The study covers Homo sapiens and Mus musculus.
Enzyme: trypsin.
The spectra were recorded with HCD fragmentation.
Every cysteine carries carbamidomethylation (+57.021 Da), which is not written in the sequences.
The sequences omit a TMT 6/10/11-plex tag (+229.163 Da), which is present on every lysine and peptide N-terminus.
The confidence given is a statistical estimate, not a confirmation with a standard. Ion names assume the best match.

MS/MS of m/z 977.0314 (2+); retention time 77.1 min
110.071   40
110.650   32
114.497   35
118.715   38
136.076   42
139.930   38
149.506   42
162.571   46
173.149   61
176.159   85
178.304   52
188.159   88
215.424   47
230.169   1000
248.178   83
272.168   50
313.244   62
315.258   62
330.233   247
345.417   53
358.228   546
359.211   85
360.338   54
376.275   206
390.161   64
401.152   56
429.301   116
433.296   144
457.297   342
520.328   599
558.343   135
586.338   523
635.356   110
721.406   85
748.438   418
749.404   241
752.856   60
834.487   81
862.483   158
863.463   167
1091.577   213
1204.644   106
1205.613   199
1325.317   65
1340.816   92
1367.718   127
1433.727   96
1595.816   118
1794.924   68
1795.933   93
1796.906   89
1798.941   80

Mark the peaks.
136.076 imm(Y), 230.169 intact tag, 330.233 a1, 358.228 b1, 376.275 y1, 429.301 a2, 433.296 y2, 457.297 b2, 520.328 y3, 558.343 a3, 586.338 b3, 635.356 y4, 721.406 a4, 748.438 y5, 749.404 b4, 834.487 a5, 862.483 b5, 863.463 y6, 1091.577 y8, 1205.613 b8, 1367.718 y10, 1433.727 b10, 1595.816 y12

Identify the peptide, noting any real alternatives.
#1 QVEYLDLDLDSGK: near certain, 99%

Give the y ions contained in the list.
y1, y2, y3, y4, y5, y6, y8, y10 and y12.

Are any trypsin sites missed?
No.

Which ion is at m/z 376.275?
The peak at m/z 376.275 is assigned to y1, which represents the last residue (K), charge 1+.

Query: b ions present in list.
b1, b2, b3, b4, b5, b8 and b10.